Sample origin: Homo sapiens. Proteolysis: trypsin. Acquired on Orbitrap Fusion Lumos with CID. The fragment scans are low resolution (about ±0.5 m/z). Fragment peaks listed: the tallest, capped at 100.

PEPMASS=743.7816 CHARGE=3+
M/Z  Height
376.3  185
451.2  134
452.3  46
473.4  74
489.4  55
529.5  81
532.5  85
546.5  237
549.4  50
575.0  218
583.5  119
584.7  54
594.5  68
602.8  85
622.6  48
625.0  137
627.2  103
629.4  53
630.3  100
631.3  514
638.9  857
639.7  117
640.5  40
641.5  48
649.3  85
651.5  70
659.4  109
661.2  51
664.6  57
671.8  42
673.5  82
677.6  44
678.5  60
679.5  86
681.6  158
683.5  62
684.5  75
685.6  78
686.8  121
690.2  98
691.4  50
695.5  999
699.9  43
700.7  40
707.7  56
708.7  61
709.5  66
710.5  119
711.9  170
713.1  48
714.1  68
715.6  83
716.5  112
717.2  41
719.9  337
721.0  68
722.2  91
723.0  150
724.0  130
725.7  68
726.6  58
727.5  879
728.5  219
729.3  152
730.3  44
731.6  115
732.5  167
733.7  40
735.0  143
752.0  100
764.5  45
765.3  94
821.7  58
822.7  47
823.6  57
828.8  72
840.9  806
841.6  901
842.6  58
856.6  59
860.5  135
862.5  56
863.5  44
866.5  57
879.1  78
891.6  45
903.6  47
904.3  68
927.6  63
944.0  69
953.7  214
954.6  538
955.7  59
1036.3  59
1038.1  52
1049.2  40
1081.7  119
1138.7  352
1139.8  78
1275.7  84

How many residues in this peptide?
Peptide length = 19 residues.

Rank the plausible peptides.
- (+229.16)-LLGQSLLHGQLIPTTGPVR (0.99)

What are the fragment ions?
y5	529.5
y10-H2O^2	532.5
b8^2	546.5
b9^2	575.0
b10^2 or y12^2	638.9
b4	641.5
b5-H2O	710.5
y7	727.5
b6	841.6
b6+i	842.6
y9	953.7
b7	954.6
b7+i	955.7
y10	1081.7
y11	1138.7
y11+i	1139.8
y12	1275.7

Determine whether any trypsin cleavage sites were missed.
There are none.

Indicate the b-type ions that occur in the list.
b4, b6, b7, b8 and b9.

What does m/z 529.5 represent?
The ion at m/z 529.5 is y5, corresponding to the last 5 residues (TGPVR), charge 1+.